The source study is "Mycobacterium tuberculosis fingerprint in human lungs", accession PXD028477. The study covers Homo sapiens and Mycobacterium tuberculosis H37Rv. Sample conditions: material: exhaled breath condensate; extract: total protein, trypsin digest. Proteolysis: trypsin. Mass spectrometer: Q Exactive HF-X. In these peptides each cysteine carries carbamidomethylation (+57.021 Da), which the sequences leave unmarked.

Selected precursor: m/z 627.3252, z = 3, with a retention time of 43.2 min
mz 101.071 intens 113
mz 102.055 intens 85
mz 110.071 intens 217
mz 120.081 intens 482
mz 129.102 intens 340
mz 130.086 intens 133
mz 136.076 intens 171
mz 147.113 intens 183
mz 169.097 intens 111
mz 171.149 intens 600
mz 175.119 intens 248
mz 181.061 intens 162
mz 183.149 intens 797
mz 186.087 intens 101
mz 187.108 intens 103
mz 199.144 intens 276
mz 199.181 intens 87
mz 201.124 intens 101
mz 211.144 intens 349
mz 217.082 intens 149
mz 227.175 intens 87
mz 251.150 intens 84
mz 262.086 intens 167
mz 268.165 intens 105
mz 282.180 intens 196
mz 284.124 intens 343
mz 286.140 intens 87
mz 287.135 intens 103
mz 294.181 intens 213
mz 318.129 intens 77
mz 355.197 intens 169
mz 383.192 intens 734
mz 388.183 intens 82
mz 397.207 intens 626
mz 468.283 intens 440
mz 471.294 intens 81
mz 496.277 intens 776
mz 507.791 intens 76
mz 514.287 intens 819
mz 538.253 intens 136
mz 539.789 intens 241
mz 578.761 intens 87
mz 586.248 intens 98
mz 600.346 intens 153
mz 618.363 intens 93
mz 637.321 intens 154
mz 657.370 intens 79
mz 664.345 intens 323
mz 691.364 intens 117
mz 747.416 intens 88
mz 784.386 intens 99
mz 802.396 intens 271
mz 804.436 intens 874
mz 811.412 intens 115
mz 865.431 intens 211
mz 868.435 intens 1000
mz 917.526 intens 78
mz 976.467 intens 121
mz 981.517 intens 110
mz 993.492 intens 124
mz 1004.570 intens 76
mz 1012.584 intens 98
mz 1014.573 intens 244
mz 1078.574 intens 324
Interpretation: VVSETTGQPIGFGM[Oxidation]SVVR [probable, 90%]
Modified residues: oxidation on M14; Elemental formula: C81H134N22O27S; Calculated mass: 1878.9509 Da; Matched intensity: 44%; Precursor neutral mass: 1878.954 Da
Peak labels: 101.071 is immonium Q | 102.055 is immonium E | 120.081 is immonium F | 171.149 is a2 | 175.119 is y1 | 199.144 is b2 | 268.165 is b3-H2O | 287.135 is internal-TGQ | 318.129 is internal-SET | 388.183 is internal-TTGQ | 397.207 is b4-H2O | 507.791 is y10-CH4SO++ | 539.789 is y10++ | 600.346 is y6-CH4SO | 664.345 is y6 | 747.416 is y7-CH4SO | 784.386 is b8-H2O | 802.396 is b8 | 804.436 is y8-CH4SO | 811.412 is y7 | 868.435 is y8 | 917.526 is y9-CH4SO | 981.517 is y9 | 1014.573 is y10-CH4SO | 1078.574 is y10
Further peaks fit a co-eluting peptide: NM[Oxidation]QDLVEDFK, 2+, precursor 627.79. Ions: 147.113 is y1 | 262.086 is b2 | 294.181 is y2 | 538.253 is y4 | 637.321 is y5 | 865.431 is y7 | 993.492 is y8